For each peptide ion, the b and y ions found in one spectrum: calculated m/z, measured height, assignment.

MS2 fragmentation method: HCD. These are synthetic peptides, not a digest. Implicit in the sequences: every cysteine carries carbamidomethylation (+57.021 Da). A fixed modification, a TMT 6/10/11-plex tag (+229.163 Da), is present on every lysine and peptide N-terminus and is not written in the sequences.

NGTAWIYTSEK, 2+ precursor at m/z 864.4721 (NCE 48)
344.213, 58.0 b1
376.276, 38.0 y1
401.235, 52.0 b2
502.282, 100.0 b3
505.318, 8.0 y2
573.319, 95.0 b4
592.350, 13.0 y3
693.398, 9.0 y4
759.399, 30.0 b5
856.461, 8.0 y5
872.483, 8.0 b6
969.545, 2.0 y6
1035.546, 2.0 b7

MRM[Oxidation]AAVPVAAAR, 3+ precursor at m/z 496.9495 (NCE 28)
175.119, 53.7 y1
246.156, 2.4 y2
259.160, 28.1 b2 2+
292.679, 100.0 y6 2+
317.193, 4.9 y3
332.677, 17.1 b3 2+
342.214, 3.7 y7 2+
361.211, 2.4 b1
368.196, 6.1 b4 2+
388.230, 28.1 y4
403.714, 25.6 b5 2+
453.249, 70.8 b6 2+
487.299, 14.6 y5
501.775, 7.3 b7 2+
517.312, 2.4 b2
551.309, 14.6 b8 2+
584.352, 87.8 y6
586.828, 20.7 b9 2+
622.346, 25.6 b10 2+
657.865, 12.2 b11 2+
754.457, 2.4 y8
806.421, 1.2 b5
825.494, 7.3 y9
905.490, 7.3 b6

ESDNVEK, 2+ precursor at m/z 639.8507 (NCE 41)
359.213, 48.0 b1
376.276, 84.0 y1
446.245, 17.0 b2
505.318, 43.0 y2
561.272, 100.0 b3
604.387, 18.0 y3
675.315, 61.0 b4
718.430, 64.0 y4
774.383, 36.0 b5
833.457, 15.0 y5
903.426, 41.0 b6
920.489, 32.0 y6

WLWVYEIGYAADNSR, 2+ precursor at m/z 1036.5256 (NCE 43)
175.119, 33.0 y1
262.151, 9.0 y2
376.194, 91.0 y3
416.250, 100.0 b1
491.221, 5.0 y4
529.334, 82.0 b2
562.258, 3.0 y5
633.295, 8.0 y6
715.413, 36.0 b3
796.358, 6.0 y7
814.481, 23.0 b4
853.380, 9.0 y8
966.464, 14.0 y9
977.545, 9.0 b5
1095.506, 4.0 y10
1106.587, 9.0 b6
1258.570, 6.0 y11
1357.638, 5.0 y12
1543.718, 4.0 y13

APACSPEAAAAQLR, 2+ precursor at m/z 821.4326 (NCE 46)
175.119, 89.0 y1
288.203, 16.0 y2
301.207, 100.0 b1
398.260, 15.0 b2
416.262, 7.0 y3
469.297, 23.0 b3
487.299, 11.0 y4
558.336, 11.0 y5
629.328, 29.0 b4
700.410, 31.0 y7
716.360, 50.0 b5
829.453, 5.0 y8
926.505, 19.0 y9
942.455, 11.0 b7
1084.529, 3.0 b9
1155.567, 1.0 b10
1173.568, 3.0 y11
1244.605, 4.0 y12
1341.658, 6.0 y13

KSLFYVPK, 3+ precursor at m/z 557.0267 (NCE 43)
237.168, 7.0 y2 2+
294.218, 6.0 b1 2+
337.734, 23.0 b2 2+
376.276, 27.0 y1
394.276, 40.0 b3 2+
467.810, 54.0 b4 2+
473.328, 100.0 y2
549.342, 27.0 b5 2+
572.397, 7.0 y3
587.428, 5.0 b1
598.876, 5.0 b6 2+
674.460, 4.0 b2
735.460, 3.0 y4
787.544, 5.0 b3
882.529, 2.0 y5
934.613, 9.0 b4
1097.676, 5.0 b5
1196.744, 1.0 b6

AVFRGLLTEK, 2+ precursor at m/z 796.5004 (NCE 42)
301.207, 100.0 b1
376.276, 75.0 y1
400.276, 91.0 b2
493.821, 3.0 b7 2+
505.318, 26.0 y2
523.332, 5.0 y7 2+
547.344, 33.0 b3
606.366, 31.0 y3
608.866, 3.0 b9 2+
703.445, 26.0 b4
719.450, 25.0 y4
760.467, 7.0 b5
832.534, 8.0 y5
873.551, 5.0 b6
889.556, 31.0 y6
986.635, 4.0 b7
1045.657, 5.0 y7
1087.682, 4.0 b8
1192.725, 3.0 y8
1216.725, 19.0 b9
1291.794, 3.0 y9